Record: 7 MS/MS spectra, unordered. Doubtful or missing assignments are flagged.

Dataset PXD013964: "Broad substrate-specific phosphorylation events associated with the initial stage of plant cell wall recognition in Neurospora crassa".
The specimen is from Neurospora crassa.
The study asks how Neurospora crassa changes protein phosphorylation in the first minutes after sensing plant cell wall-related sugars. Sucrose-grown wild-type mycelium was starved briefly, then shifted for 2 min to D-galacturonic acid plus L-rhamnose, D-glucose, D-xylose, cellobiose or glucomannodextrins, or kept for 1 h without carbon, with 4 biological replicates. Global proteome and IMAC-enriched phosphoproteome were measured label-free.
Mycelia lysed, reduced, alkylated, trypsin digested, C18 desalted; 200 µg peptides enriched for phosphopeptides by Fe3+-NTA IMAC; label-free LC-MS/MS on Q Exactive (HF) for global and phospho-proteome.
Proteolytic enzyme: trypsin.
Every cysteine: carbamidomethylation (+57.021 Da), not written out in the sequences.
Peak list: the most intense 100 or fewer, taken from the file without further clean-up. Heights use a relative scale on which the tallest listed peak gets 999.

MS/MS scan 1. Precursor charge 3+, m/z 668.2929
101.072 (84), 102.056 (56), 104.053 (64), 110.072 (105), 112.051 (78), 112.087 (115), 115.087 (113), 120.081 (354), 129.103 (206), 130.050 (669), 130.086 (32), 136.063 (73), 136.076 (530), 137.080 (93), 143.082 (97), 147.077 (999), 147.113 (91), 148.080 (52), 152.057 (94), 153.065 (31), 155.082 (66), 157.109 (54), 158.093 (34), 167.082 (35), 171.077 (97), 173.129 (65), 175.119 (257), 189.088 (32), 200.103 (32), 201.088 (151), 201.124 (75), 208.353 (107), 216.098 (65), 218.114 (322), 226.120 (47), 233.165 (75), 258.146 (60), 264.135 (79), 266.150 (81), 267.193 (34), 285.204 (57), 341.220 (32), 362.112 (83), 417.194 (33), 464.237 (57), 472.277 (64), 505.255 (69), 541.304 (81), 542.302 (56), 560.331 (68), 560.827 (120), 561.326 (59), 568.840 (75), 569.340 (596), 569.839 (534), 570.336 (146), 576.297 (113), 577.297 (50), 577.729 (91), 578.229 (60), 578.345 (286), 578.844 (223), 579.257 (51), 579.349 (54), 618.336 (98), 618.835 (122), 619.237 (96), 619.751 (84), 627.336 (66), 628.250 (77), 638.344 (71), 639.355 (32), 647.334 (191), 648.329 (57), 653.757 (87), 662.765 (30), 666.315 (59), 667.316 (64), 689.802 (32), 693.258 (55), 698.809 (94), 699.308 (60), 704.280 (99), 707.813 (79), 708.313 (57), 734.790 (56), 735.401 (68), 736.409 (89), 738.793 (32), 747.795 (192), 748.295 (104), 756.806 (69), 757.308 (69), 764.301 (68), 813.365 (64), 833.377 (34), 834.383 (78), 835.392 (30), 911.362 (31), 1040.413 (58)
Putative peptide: TRS[Phospho]HMAFENTSTSIAAAQ (confidence 0.70); T[Phospho]RSHMAFENTSTSIAAAQ (confidence 0.30)
Peak identities (first sequence): 101.072 = Imm-Q, 102.056 = Imm-E, 104.053 = Imm-M, 110.072 = Imm-H, 112.087 = Imm-R-NH3, 120.081 = Imm-F, 130.050 = y1-NH3, 147.077 = y1, 148.080 = y1+i, 200.103 = y2-H2O, 201.088 = y2-NH3, 218.114 = y2, 464.237 = b4-H3PO4, 577.729 = b9²⁺, 578.229 = b9²⁺+i, 579.257 = b10-H3PO4²⁺, 619.237 = b10-H2O²⁺, 619.751 = b10-NH3²⁺, 628.250 = b10²⁺, 662.765 = b11-H2O²⁺, 666.315 = b6-H3PO4, 693.258 = b5, 756.806 = b13-H2O²⁺, 757.308 = b13-H2O²⁺+i, 764.301 = b6, 911.362 = b7, 1040.413 = b8

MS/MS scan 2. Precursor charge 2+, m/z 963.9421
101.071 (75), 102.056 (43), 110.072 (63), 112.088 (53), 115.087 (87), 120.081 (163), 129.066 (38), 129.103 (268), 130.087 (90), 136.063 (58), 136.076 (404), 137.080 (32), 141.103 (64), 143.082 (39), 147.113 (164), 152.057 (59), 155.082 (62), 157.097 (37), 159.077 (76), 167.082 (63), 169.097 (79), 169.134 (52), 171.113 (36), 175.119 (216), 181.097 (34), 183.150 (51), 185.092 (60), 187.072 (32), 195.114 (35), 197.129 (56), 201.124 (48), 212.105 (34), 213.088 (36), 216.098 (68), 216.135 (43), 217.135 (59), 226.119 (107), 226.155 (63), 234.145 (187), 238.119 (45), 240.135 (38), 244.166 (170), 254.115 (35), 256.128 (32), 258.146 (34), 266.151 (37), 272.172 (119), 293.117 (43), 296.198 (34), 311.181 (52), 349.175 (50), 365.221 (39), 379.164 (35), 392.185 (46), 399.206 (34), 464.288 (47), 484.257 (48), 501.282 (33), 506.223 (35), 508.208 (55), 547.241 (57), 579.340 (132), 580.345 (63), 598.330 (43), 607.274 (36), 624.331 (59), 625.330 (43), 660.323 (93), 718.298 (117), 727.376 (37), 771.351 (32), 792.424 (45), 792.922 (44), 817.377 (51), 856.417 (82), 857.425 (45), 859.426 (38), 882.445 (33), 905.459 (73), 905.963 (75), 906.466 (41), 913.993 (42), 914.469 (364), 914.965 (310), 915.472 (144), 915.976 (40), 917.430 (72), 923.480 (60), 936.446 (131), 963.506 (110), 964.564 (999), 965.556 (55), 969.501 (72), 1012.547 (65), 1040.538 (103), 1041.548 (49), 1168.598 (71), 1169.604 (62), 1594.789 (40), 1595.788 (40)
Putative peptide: RLQAEEELAQLS[Phospho]EDSK selected as M+1 (confidence 0.99)
Calculated monoisotopic mass: 1924.8779 Da | Bonds covered: 9 of 15 | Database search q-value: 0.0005
Peak identities: 101.071 = Imm-Q, 102.056 = Imm-E, 112.088 = Imm-R-NH3, 129.103 = y1-H2O, 130.087 = y1-NH3, 147.113 = y1, 216.135 = y2-H2O, 234.145 = y2, 349.175 = y3, 547.241 = y5-H3PO4, 598.330 = b5, 660.323 = y6-H3PO4, 727.376 = b6, 856.417 = b7, 857.425 = b7+i, 969.501 = b8, 1012.547 = a9, 1040.538 = b9, 1041.548 = b9+i, 1168.598 = b10, 1169.604 = b10+i

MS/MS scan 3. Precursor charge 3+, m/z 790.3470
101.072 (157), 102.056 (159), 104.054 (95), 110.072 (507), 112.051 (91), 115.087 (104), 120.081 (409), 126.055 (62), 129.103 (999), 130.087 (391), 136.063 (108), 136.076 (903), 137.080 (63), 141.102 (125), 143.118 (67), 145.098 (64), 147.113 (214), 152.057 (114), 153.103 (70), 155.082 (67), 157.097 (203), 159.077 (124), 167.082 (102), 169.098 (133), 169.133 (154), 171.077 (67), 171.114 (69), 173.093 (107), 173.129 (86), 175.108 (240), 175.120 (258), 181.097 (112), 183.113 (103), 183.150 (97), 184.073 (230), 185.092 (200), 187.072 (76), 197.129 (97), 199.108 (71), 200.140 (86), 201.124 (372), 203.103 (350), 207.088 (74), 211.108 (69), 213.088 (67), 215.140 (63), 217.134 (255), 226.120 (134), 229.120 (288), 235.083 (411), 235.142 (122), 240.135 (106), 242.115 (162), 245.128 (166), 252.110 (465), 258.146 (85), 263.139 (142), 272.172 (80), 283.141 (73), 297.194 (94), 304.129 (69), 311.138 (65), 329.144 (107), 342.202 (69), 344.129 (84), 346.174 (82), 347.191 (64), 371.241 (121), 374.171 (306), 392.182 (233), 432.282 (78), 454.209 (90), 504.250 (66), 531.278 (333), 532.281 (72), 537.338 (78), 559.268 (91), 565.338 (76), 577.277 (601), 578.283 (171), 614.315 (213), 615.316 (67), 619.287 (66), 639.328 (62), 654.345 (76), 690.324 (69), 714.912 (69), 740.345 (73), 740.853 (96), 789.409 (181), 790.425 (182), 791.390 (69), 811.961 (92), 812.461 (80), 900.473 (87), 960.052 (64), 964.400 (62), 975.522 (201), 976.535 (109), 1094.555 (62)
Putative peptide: no reliable match

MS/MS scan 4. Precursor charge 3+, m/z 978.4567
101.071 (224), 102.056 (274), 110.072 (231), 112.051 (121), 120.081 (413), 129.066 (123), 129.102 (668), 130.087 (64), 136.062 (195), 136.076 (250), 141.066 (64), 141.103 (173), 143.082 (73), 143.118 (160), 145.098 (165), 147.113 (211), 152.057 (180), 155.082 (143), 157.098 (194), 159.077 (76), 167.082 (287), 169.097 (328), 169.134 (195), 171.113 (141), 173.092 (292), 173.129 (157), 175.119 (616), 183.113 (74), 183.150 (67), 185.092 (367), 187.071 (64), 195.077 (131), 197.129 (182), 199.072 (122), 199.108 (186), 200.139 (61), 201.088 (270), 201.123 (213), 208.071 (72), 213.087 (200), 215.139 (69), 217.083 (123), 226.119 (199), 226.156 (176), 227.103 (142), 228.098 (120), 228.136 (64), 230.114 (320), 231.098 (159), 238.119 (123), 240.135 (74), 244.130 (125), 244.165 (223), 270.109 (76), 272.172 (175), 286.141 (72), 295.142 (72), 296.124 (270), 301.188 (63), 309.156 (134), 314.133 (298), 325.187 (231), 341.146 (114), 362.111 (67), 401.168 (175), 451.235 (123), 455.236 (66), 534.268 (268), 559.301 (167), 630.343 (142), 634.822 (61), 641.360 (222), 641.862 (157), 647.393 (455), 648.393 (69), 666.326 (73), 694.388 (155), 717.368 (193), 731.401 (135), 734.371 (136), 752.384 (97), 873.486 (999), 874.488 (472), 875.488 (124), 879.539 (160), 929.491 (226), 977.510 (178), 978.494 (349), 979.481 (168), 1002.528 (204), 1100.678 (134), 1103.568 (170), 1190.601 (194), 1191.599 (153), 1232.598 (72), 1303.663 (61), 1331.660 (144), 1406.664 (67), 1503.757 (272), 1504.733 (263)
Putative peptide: S[Phospho]APALHASPSTTEVPSESTEPEPYLVR selected as M+1 (confidence 0.65); SAPALHAS[Phospho]PSTTEVPSESTEPEPYLVR selected as M+1 (confidence 0.30)
Peak identities (first sequence): 102.056 = Imm-E, 110.072 = Imm-H, 136.076 = Imm-Y, 141.066 = b2-H3PO4, 175.119 = y1, 238.119 = b3-H3PO4, 240.135 = APA internal, 286.141 = PST internal, 296.124 = PSE-H2O internal, 309.156 = b4-H3PO4, 314.133 = PSE internal, 401.168 = PSES internal, 451.235 = b10-H3PO4²⁺, 559.301 = b6-H3PO4, 630.343 = b7-H3PO4, 647.393 = y5, 648.393 = y5+i, 666.326 = b14-H3PO4²⁺, 717.368 = b8-H3PO4, 752.384 = y13²⁺, 873.486 = y7, 874.488 = y7+i, 875.488 = y7+2i, 1002.528 = y8, 1103.568 = y9, 1190.601 = y10, 1191.599 = y10+i, 1232.598 = b13-H3PO4, 1331.660 = b14-H3PO4, 1406.664 = y12, 1503.757 = y13

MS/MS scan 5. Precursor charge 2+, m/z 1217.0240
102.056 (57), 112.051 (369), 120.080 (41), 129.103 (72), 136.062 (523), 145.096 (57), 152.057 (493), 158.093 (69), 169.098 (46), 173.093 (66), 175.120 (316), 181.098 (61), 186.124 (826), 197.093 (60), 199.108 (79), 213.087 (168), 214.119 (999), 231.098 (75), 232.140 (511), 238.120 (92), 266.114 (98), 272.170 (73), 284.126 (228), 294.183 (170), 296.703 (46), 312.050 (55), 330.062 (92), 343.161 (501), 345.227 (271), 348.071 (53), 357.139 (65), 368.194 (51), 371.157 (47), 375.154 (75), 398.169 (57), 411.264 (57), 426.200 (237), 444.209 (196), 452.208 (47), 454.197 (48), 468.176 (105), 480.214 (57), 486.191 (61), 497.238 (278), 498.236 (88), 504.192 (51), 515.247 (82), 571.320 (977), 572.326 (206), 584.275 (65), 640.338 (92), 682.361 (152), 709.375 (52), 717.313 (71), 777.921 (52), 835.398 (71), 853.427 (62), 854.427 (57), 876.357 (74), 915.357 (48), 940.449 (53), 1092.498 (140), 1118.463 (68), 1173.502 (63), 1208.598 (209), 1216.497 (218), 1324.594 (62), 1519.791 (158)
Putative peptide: NVETASDPT[Phospho]IVQQGSSS[Phospho]PELGR selected as M+1 (confidence 0.40); NVETAS[Phospho]DPTIVQQGSSS[Phospho]PELGR selected as M+1 (confidence 0.25); NVETASDPTIVQQGS[Phospho]SS[Phospho]PELGR selected as M+1 (confidence 0.15); NVETASDPTIVQQGSS[Phospho]S[Phospho]PELGR selected as M+1 (confidence 0.05)
Peak identities (first sequence): 102.056 = Imm-E, 145.096 = TA-CO internal, 158.093 = y1-NH3, 173.093 = TA internal, 175.120 = y1, 186.124 = a2, 197.093 = b2-NH3, 213.087 = DP internal, 214.119 = b2, 231.098 = ET internal, 232.140 = y2, 343.161 = b3, 345.227 = y3, 371.157 = ASDP internal, 375.154 = TASD internal, 426.200 = b4-H2O, 444.209 = b4, 497.238 = b5-H2O, 515.247 = b5, 571.320 = y5, 572.326 = y5+i, 584.275 = b6-H2O, 640.338 = y6-H3PO4, 717.313 = b7, 1324.594 = y12

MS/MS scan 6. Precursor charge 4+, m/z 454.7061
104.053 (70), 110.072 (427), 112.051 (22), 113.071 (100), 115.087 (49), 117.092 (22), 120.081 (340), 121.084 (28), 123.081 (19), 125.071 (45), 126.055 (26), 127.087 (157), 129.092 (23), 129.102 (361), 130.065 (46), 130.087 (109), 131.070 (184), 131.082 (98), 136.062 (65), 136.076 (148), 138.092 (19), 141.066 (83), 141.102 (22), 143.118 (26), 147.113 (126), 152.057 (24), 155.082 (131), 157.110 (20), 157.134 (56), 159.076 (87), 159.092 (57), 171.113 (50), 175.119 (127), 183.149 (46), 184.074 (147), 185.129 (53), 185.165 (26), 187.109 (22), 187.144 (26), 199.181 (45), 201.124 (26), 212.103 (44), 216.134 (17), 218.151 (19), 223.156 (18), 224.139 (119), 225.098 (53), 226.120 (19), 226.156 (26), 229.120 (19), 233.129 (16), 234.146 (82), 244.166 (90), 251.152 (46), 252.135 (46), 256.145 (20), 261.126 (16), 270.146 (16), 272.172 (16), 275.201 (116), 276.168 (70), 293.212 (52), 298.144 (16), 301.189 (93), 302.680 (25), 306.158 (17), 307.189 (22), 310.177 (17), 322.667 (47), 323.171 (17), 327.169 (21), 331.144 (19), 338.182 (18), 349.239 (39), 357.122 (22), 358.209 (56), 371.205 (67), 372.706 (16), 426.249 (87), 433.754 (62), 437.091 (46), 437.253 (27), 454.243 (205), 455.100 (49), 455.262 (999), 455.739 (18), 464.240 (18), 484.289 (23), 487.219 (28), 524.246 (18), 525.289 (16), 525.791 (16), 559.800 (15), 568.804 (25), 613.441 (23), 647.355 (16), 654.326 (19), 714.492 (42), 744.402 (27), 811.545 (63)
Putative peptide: GTPGPWGGHGS[Phospho]PYLHSK selected as M+1 (confidence 0.60); GT[Phospho]PGPWGGHGSPYLHSK selected as M+1 (confidence 0.35)
Peak identities (first sequence): 110.072 = Imm-H, 129.102 = y1-H2O, 130.087 = y1-NH3, 131.082 = a2, 136.076 = Imm-Y, 141.066 = b2-H2O, 147.113 = y1, 159.076 = b2, 159.092 = Imm-W, 216.134 = y2-H2O, 234.146 = y2, 252.135 = PGP internal, 338.182 = LHS internal, 371.205 = y3, 372.706 = y6²⁺, 484.289 = y4, 487.219 = b11-H3PO4²⁺, 647.355 = y5, 654.326 = y12-H3PO4²⁺, 744.402 = y6

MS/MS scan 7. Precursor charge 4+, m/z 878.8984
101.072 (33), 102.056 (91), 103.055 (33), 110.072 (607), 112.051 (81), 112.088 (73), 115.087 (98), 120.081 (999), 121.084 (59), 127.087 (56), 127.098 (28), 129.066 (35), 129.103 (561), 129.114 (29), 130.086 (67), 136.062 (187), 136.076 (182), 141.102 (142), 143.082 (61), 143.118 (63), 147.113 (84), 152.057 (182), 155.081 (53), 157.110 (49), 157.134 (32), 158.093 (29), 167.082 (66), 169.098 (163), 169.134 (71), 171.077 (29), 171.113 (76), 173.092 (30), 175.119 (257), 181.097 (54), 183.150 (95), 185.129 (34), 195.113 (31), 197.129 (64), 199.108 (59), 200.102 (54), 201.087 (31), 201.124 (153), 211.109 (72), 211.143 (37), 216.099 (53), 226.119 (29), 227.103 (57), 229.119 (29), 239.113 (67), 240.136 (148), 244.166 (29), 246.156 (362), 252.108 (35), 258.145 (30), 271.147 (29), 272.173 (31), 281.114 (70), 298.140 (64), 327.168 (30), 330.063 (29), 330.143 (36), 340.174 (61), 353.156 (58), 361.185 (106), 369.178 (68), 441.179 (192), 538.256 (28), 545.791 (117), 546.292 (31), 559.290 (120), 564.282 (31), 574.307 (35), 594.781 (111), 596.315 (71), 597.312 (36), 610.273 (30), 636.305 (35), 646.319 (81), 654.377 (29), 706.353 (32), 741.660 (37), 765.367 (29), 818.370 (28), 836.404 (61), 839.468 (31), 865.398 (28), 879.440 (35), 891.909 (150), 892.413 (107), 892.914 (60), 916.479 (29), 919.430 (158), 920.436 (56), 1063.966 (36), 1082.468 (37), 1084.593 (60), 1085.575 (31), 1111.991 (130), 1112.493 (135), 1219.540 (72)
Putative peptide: RNS[Phospho]TLLATHNTPPMDPLTHDHYTGDVADDAR selected as M+1 (confidence 0.80); RNST[Phospho]LLATHNTPPMDPLTHDHYTGDVADDAR selected as M+1 (confidence 0.20)
Peak identities (first sequence): 110.072 = Imm-H, 112.088 = Imm-R-NH3, 129.114 = a1, 136.076 = Imm-Y, 157.110 = y1-H2O, 158.093 = y1-NH3, 175.119 = y1, 181.097 = y3²⁺, 246.156 = y2, 271.147 = b2, 340.174 = b3-H3PO4, 353.156 = THN internal, 361.185 = y3, 441.179 = PPMD internal, 545.791 = b10-H3PO4²⁺, 546.292 = b10-H3PO4²⁺+i, 564.282 = PLTHD internal, 594.781 = b10²⁺, 596.315 = b11-H3PO4²⁺, 610.273 = y11²⁺, 636.305 = b11-H2O²⁺, 646.319 = y6, 741.660 = y20³⁺, 765.367 = b6, 818.370 = y8, 836.404 = b7, 839.468 = b8-H3PO4, 865.398 = b15²⁺, 891.909 = y16²⁺, 892.413 = y16²⁺+i, 892.914 = y16²⁺+2i, 919.430 = b8-H2O, 920.436 = b8-H2O+i, 1082.468 = y10, 1111.991 = y20²⁺, 1112.493 = y20²⁺+i, 1219.540 = y11